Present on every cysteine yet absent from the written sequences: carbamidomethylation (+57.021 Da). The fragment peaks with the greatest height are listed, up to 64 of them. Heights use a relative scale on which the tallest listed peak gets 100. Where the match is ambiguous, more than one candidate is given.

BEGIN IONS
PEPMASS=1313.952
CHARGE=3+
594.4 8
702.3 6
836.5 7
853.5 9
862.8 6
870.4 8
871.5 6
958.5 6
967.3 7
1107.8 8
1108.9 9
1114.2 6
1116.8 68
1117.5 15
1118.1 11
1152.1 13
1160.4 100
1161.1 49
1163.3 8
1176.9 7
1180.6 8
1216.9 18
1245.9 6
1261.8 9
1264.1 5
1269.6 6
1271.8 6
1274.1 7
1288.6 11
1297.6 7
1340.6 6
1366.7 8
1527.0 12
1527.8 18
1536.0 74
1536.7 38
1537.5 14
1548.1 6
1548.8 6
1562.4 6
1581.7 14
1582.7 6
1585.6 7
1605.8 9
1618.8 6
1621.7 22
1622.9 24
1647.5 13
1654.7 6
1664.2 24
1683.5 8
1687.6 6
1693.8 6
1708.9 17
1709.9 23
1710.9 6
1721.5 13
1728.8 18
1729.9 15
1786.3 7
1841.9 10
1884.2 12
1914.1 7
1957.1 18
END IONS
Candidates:
1. NQEGLNDVPLEGEILSPNAGTEGEEQEFNTLDEPVR - low, 60%
Observed mass: 3938.834 Da
Fragment ions: y_13 = 1605.8, y_20++ = 1116.8, y_21++ = 1160.4, y_22++ = 1216.9, y_28++ = 1536.0, y_29++ = 1585.6, b_8 = 870.4, b_9 = 967.3, b_15 = 1621.7, b_16 = 1708.9, y_23-H2O++ = 1264.1, y_28-H2O++ = 1527.0, b_8-NH3 = 853.5

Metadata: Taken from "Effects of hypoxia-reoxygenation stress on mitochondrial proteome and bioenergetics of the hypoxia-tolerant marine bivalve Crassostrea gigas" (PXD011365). Source organism: Magallana gigas. Gill mitochondria isolated; total proteins separated by 1D PAGE and in-gel trypsin digested (LTQ Orbitrap Classic), or phosphoproteins enriched with Pro-Q Diamond, short 1D PAGE cleanup, in-gel digestion, StageTips; C18 nanoLC, data-dependent CID MS/MS on LTQ Orbitrap Velos. The sample: material: gill mitochondria; extract: phosphoprotein-enriched mitochondrial proteins. Protease used: trypsin. Fragments were measured at unit resolution, so match them within 0.5 m/z.